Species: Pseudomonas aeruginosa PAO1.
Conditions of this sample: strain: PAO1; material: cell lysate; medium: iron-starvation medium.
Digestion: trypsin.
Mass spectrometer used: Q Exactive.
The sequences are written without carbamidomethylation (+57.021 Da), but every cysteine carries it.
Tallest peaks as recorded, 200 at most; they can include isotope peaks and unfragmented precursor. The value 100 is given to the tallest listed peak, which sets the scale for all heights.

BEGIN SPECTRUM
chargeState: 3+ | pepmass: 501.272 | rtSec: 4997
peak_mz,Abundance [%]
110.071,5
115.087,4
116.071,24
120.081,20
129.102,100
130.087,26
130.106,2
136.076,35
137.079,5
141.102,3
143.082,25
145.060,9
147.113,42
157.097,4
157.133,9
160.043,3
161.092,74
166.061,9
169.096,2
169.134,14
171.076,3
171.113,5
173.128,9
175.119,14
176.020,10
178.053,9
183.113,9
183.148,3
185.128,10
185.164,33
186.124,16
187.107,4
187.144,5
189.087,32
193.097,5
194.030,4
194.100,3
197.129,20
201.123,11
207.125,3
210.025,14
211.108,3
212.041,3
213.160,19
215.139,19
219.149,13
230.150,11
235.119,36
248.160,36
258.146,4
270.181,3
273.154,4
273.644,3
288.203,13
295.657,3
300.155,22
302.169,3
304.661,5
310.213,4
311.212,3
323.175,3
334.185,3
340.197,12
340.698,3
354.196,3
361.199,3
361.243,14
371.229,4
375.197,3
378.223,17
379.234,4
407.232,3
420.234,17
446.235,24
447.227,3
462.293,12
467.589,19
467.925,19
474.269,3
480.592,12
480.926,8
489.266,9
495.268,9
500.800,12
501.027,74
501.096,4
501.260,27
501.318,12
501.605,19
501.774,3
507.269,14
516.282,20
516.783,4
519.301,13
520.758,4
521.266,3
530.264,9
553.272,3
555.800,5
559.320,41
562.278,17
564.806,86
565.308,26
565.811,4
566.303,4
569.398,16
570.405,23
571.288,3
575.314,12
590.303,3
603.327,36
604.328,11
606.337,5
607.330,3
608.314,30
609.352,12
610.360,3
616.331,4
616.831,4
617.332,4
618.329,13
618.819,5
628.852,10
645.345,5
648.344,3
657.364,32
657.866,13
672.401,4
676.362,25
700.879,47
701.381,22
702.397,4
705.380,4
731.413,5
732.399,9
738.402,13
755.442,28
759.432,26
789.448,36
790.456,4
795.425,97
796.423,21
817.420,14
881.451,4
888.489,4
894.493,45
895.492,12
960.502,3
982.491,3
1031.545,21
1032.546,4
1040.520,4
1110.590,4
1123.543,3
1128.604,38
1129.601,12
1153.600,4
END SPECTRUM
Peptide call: TSGKPHVGEFTLTK 99%
Modified residues: none; Theoretical neutral mass: 1500.7936 Da; Bond coverage: 13 of 13; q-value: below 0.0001; Protein: Type VI secretion system tube protein Hcp (PA2367, Q9I1B2); Location: 48-61; Taxon: Pseudomonas aeruginosa; Residues whose order the peaks leave open: none
Ions assigned: immonium H = 110.07 | y_2-NH3++ = 116.07 | immonium F = 120.08 | y_1-H2O = 129.10 | y_1-NH3 = 130.09 | y_1-H2O isotope = 130.11 | int(SG) = 145.06 | y_1 = 147.11 | int(VG) = 157.10 | a_2 = 161.09 | b_2-H2O = 171.08 | int(GK) = 186.12 | int(TL-CO) = 187.14 | b_2 = 189.09 | int(TL-H2O) = 197.13 | int(PH-CO) = 207.13 | int(TL) = 215.14 | y_2-H2O = 230.15 | int(PH) = 235.12 | y_2 = 248.16 | int(SGK) = 273.15 | b_6-H2O++ = 295.66 | b_6++ = 304.66 | int(PHV) = 334.19 | b_7++ = 354.20 | y_3 = 361.24 | int(GKPH) = 420.23 | b_9++ = 447.23 | y_4 = 462.29 | y_13+++ = 467.59 | y_13+++ isotope = 467.93 | parent-H2O+++ = 495.27 | y_9-H2O++ = 507.27 | y_9++ = 516.28 | y_9++ isotope = 516.78 | b_10++ = 520.76 | y_10-H2O++ = 555.80 | b_11-H2O++ = 562.28 | y_10++ = 564.81 | y_10++ isotope = 565.31 | y_10++ 2nd isotope = 565.81 | b_11++ = 571.29 | b_6-H2O = 590.30 | b_6 = 608.31 | b_12-H2O++ = 618.82 | y_11++ = 628.85 | y_12++ = 657.36 | y_12++ isotope = 657.87 | y_13++ = 700.88 | y_13++ isotope = 701.38 | y_6 = 738.40 | y_7 = 795.43 | y_7 isotope = 796.42 | y_8 = 894.49 | y_8 isotope = 895.49 | y_9 = 1031.55 | y_9 isotope = 1032.55 | b_10 = 1040.52 | y_10-H2O = 1110.59 | b_11-H2O = 1123.54 | y_10 = 1128.60 | y_10 isotope = 1129.60